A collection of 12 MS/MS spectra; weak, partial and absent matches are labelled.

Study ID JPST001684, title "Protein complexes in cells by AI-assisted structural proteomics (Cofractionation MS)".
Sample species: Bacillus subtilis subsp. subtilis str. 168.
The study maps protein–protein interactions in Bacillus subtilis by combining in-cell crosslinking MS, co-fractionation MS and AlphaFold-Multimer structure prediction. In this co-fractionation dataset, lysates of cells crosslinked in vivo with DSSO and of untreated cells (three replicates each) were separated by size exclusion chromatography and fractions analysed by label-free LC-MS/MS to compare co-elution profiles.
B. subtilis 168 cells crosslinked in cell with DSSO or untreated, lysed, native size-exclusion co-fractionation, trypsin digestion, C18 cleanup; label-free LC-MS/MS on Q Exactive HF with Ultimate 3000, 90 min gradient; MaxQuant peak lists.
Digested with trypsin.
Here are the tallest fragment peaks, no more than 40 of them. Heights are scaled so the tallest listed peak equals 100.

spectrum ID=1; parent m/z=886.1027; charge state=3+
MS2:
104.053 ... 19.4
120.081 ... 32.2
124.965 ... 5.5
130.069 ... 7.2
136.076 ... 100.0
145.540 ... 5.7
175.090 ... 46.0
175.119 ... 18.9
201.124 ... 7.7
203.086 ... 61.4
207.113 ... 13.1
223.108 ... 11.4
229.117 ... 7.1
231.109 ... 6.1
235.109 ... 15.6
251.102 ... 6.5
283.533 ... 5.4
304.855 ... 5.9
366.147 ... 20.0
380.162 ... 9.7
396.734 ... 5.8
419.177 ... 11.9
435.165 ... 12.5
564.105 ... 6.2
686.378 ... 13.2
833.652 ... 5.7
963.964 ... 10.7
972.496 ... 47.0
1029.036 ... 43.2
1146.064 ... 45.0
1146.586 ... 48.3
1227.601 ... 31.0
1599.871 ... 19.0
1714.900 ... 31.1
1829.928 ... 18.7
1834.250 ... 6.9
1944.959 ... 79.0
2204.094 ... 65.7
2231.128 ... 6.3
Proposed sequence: MAYSFLNDDIDVIERELEQTVR (fairly confident, 90%)
Precursor error: +0.5 ppm
Matched intensity: 76%
Bonds covered: 10 of 21
Residues whose order the peaks leave open: M1-A2, I10-D11, V12-V21
Annotation:
- 104.053: imm. M
- 120.081: imm. F
- 136.076: imm. Y
- 175.090: a2
- 175.119: y1
- 201.124: TV internal
- 203.086: b2
- 207.113: AY-CO internal
- 223.108: YS-CO internal
- 229.117: DI internal
- 235.109: AY internal
- 251.102: YS internal
- 366.147: b3
- 435.165: b4-H2O
- 686.378: y11++
- 963.964: y16-NH3++
- 972.496: y16++
- 1029.036: y17++
- 1146.064: y19++
- 1227.601: y20++
- 1599.871: y13
- 1714.900: y14
- 1829.928: y15
- 2204.094: y18

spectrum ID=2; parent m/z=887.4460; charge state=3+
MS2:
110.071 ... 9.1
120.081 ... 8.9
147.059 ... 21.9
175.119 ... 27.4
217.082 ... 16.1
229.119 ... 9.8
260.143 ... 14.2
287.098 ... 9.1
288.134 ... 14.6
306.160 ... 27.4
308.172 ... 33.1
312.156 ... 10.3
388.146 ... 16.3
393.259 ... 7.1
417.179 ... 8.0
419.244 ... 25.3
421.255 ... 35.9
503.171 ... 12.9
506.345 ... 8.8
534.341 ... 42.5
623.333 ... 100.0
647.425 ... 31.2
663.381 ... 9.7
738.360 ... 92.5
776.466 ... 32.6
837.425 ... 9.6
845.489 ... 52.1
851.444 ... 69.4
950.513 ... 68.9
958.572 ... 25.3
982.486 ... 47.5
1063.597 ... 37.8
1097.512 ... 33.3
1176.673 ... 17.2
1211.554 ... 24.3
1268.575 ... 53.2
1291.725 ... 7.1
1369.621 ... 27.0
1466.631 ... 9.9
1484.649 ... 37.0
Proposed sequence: IGHLLIEC[+71.0371]ILDTGNDMIDGFIMR (fairly confident, 90%)
Annotation:
- 110.071: imm. H
- 120.081: imm. F
- 175.119: y1
- 217.082: DT internal
- 229.119: LD internal
- 287.098: GND internal
- 306.160: y2
- 308.172: b3
- 388.146: DTGN internal
- 393.259: a4
- 417.179: IEC[+71.0371] internal
- 419.244: y3
- 421.255: b4
- 506.345: a5
- 534.341: b5
- 623.333: y5
- 647.425: b6
- 738.360: y6
- 776.466: b7
- 851.444: y7
- 950.513: b8
- 982.486: y8
- 1063.597: b9
- 1097.512: y9
- 1176.673: b10
- 1211.554: y10
- 1268.575: y11
- 1369.621: y12
- 1466.631: y13-H2O
- 1484.649: y13

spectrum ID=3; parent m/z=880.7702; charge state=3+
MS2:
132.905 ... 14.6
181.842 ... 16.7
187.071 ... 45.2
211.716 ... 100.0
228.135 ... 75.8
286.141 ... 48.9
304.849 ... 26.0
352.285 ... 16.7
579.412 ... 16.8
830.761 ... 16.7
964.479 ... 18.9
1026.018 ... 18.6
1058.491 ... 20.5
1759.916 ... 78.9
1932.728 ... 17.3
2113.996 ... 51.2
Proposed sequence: GEVQIGEDTIIGPHTEIM[+15.9949]NSAIGSR (tentative, 60%)
Annotation:
- 187.071: b2
- 286.141: b3
- 964.479: y9
- 2113.996: y20

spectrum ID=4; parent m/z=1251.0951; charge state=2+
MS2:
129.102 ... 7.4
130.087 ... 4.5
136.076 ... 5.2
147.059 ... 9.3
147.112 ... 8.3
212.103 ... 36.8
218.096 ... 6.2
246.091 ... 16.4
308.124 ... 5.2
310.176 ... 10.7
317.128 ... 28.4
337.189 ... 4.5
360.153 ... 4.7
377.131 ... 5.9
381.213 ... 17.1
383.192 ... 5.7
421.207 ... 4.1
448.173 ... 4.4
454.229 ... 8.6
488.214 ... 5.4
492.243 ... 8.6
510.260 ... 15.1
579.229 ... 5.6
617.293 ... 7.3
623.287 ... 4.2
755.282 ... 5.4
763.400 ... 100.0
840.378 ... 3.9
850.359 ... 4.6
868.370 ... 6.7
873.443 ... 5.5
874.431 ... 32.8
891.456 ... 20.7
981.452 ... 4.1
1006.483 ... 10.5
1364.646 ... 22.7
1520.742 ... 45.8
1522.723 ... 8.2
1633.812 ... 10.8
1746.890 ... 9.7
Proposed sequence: AC[+71.0371]AMSGYLLGVNPFDQPGVEAYK (fairly confident, 90%)
Annotation:
- 129.102: y1-H2O
- 130.087: y1-NH3
- 136.076: imm. Y
- 147.112: y1
- 212.103: NP internal
- 218.096: a2
- 246.091: b2
- 308.124: SGY internal
- 310.176: y2
- 317.128: b3
- 360.153: PFD internal
- 377.131: C[+71.0371]AM internal
- 381.213: y3
- 383.192: PGVE internal
- 421.207: SGYL internal
- 448.173: b4
- 454.229: PGVEA internal
- 488.214: PFDQ internal
- 492.243: y4-H2O
- 510.260: y4
- 617.293: y11-NH3++
- 755.282: b7
- 763.400: y7
- 840.378: a8
- 850.359: b8-H2O
- 868.370: b8
- 873.443: y8-H2O
- 874.431: y8-NH3
- 891.456: y8
- 981.452: b9
- 1006.483: y9
- 1364.646: y12
- 1520.742: y14
- 1633.812: y15
- 1746.890: y16

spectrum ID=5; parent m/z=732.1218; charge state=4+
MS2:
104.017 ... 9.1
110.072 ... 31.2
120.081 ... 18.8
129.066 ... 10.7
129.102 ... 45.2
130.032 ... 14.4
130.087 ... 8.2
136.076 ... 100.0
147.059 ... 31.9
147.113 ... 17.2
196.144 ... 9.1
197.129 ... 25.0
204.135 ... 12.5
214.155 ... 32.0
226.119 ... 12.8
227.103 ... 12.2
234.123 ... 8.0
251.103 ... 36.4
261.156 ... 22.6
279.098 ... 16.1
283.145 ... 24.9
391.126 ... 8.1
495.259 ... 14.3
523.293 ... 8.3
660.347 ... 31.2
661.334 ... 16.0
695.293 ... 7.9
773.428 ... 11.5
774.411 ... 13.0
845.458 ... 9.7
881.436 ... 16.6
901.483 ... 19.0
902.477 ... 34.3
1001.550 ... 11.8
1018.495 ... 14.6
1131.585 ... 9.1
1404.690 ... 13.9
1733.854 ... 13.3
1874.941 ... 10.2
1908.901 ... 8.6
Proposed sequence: QIGELHLAGVC[+71.0371]TDIC[+71.0371]VLHTAVDAYNK (fairly confident, 90%)
Annotation:
- 110.072: imm. H
- 129.066: AG internal
- 129.102: y1-H2O
- 130.087: y1-NH3
- 136.076: imm. Y
- 147.113: y1
- 214.155: a2
- 261.156: y2
- 391.126: C[+71.0371]TD internal
- 495.259: y4
- 660.347: b6-H2O
- 661.334: b6-NH3
- 773.428: b7-H2O
- 774.411: b7-NH3
- 845.458: b8-NH3
- 881.436: y8
- 901.483: b9-H2O
- 902.477: b9-NH3
- 1001.550: b10-NH3
- 1018.495: y9
- 1131.585: y10
- 1404.690: y12
- 1733.854: y15

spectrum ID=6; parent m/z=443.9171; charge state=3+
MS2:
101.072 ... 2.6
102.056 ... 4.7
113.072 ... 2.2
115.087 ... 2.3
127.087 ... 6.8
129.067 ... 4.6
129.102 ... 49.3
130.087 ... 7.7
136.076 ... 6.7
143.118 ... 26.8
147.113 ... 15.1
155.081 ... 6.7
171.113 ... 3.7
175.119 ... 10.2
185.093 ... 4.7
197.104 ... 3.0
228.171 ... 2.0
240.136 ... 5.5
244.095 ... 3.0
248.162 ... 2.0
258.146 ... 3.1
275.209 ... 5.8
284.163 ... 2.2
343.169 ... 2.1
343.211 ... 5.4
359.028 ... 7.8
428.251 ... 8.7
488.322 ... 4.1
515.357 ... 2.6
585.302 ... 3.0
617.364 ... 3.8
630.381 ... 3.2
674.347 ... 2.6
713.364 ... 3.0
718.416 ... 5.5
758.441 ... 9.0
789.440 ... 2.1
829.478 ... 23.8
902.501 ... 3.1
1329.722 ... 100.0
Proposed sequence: GLKEPSTENVKK (confident, 99%)
Precursor error: -0.4 ppm
Matched intensity: 37%
Bonds covered: 7 of 11
Residues whose order the peaks leave open: G1-L2, K3-E4, P5-S6, N9-V10
Annotation:
- 102.056: imm. E
- 129.102: y1-H2O
- 130.087: y1-NH3
- 143.118: a2
- 147.113: y1
- 171.113: b2
- 275.209: y2
- 428.251: b4
- 488.322: y4
- 617.364: y5
- 718.416: y6
- 902.501: y8

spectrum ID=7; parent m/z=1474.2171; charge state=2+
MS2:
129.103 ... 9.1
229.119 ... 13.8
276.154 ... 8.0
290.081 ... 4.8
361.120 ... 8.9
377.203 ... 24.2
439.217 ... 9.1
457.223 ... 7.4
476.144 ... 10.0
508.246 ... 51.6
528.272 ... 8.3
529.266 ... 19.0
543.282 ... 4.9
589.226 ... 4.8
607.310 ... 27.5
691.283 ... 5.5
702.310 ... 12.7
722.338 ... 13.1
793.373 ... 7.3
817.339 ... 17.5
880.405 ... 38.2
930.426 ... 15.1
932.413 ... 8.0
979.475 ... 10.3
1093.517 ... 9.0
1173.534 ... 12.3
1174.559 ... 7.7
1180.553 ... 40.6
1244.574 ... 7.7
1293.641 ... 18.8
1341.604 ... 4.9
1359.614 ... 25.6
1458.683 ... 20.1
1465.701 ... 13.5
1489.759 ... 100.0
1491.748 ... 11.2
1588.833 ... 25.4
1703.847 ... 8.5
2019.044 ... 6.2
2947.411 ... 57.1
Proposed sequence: EVLDAC[+71.0371]DIKDADVPVISNVSADVMTEK (fairly confident, 90%)
Annotation:
- 129.103: y1-H2O
- 229.119: b2
- 276.154: y2
- 290.081: C[+71.0371]D internal
- 361.120: DAC[+71.0371] internal
- 377.203: y3
- 439.217: b4-H2O
- 457.223: b4
- 476.144: DAC[+71.0371]D internal
- 508.246: y4
- 528.272: b5
- 607.310: y5
- 702.310: b6
- 722.338: y6
- 793.373: y7
- 817.339: b7
- 880.405: y8
- 930.426: b8
- 979.475: y9
- 1093.517: y10
- 1173.534: b10
- 1180.553: y11
- 1244.574: b11
- 1293.641: y12
- 1341.604: b12-H2O
- 1359.614: b12
- 1458.683: b13
- 1465.701: p-NH3++
- 1489.759: y14
- 1588.833: y15
- 1703.847: y16
- 2947.411: p

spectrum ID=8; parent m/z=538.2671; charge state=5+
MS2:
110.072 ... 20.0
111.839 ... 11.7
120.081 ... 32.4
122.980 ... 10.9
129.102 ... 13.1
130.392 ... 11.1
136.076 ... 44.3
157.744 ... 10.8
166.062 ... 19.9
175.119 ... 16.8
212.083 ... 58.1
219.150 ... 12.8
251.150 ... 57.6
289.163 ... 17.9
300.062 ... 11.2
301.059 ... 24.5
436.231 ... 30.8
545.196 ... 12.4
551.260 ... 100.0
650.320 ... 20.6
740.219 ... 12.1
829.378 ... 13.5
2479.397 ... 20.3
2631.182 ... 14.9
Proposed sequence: LHLEEDAGKLTHTGDGYSLVDFNR (fairly confident, 90%)
Precursor error: +0.2 ppm
Matched intensity: 57%
Bonds covered: 6 of 23
Residues whose order the peaks leave open: L1-H2, L3-L19
Annotation:
- 110.072: imm. H
- 120.081: imm. F
- 136.076: imm. Y
- 175.119: y1
- 251.150: b2
- 289.163: y2
- 436.231: y3
- 551.260: y4
- 650.320: y5

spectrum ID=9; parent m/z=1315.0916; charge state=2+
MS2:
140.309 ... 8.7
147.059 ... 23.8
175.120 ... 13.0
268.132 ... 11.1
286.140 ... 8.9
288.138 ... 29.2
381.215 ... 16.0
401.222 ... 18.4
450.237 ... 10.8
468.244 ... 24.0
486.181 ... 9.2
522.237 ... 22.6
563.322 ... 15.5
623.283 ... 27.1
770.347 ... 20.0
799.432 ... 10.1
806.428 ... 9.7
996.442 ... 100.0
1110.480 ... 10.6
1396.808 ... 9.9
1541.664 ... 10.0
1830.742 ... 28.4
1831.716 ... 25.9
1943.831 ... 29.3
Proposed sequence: EGVLC[+71.0371]LLSDSTNSENPEFTMSER (fairly confident, 90%)
Annotation:
- 175.120: y1
- 268.132: b3-H2O
- 286.140: b3
- 288.138: LC[+71.0371] internal
- 381.215: b4-H2O
- 401.222: LC[+71.0371]L internal
- 522.237: y4
- 623.283: y5
- 770.347: y6
- 799.432: b7
- 996.442: y8
- 1110.480: y9
- 1541.664: y13
- 1830.742: y16
- 1943.831: y17

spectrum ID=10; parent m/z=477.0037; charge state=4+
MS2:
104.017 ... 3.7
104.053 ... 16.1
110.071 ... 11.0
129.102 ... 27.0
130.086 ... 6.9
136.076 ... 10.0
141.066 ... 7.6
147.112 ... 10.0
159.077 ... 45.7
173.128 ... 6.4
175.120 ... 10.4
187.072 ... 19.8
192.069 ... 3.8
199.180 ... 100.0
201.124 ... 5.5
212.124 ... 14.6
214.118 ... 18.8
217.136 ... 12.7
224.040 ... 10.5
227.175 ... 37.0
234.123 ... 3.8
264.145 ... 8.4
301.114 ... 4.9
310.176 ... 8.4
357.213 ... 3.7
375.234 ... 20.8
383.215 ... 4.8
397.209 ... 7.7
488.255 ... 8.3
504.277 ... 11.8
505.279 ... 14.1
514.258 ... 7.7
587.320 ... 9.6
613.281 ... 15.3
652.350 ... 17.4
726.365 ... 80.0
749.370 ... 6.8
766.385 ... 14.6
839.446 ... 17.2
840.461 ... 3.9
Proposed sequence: KIDMVMINNNNTELKK (fairly confident, 90%)
Precursor error: -0.1 ppm
Matched intensity: 15%
Bonds covered: 4 of 15
Residues whose order the peaks leave open: K1-D3, M6-K15
Annotation:
- 104.053: imm. M
- 129.102: y1-H2O
- 130.086: y1-NH3
- 147.112: y1
- 357.213: b3
- 488.255: b4
- 587.320: b5
- 766.385: y13-NH3++

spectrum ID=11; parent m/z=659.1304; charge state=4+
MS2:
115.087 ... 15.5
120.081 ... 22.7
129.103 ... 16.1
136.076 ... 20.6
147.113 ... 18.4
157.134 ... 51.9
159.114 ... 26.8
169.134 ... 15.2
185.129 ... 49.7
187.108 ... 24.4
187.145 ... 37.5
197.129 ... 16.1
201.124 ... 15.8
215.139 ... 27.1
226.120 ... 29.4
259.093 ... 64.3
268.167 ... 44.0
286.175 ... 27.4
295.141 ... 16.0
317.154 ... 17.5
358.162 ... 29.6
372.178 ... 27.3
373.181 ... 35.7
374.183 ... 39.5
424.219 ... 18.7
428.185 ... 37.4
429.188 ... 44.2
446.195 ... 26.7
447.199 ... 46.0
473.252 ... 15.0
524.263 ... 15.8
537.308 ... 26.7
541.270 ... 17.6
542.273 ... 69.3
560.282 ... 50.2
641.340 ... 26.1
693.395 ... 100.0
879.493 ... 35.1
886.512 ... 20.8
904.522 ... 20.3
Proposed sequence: ALTLGGIPVVSHLGLTPQSVGVLGGYK (fairly confident, 90%)
Precursor error: -1.0 ppm
Matched intensity: 32%
Bonds covered: 7 of 26
Residues whose order the peaks leave open: A1-L2, L4-Q18, S19-V20, G21-V22, G24-Y26
Annotation:
- 129.103: y1-H2O
- 136.076: imm. Y
- 147.113: y1
- 157.134: a2
- 185.129: b2
- 268.167: b3-H2O
- 286.175: b3
- 424.219: y4
- 537.308: y5
- 693.395: y7
- 879.493: y9

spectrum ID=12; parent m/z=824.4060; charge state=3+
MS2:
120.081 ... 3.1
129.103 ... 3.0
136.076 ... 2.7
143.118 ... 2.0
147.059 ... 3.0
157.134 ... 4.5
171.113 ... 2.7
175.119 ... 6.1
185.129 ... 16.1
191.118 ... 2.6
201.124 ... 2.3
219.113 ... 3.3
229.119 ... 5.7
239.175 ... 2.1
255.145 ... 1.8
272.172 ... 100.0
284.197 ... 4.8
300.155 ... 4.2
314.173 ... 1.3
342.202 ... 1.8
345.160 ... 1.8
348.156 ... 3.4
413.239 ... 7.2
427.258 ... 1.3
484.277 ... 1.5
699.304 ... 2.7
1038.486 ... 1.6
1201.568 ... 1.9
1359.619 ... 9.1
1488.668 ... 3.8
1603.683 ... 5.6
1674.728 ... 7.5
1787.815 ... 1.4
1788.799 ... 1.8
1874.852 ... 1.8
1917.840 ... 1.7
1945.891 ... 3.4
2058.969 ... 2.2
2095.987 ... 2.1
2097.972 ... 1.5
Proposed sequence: IAVELADEPIFTSDNPRSEDPR (fairly confident, 90%)
Precursor error: -0.6 ppm
Matched intensity: 72%
Bonds covered: 7 of 21
Residues whose order the peaks leave open: I1-A2, D7-D20
Annotation:
- 120.081: imm. F
- 143.118: AV-CO internal
- 157.134: a2
- 171.113: AV internal
- 175.119: y1
- 185.129: b2
- 201.124: VE-CO internal
- 229.119: VE internal
- 255.145: y2-NH3
- 272.172: y2
- 284.197: b3
- 300.155: AVE internal
- 314.173: ELA internal
- 342.202: VEL internal
- 413.239: b4
- 1874.852: y16
- 1945.891: y17
- 2058.969: y18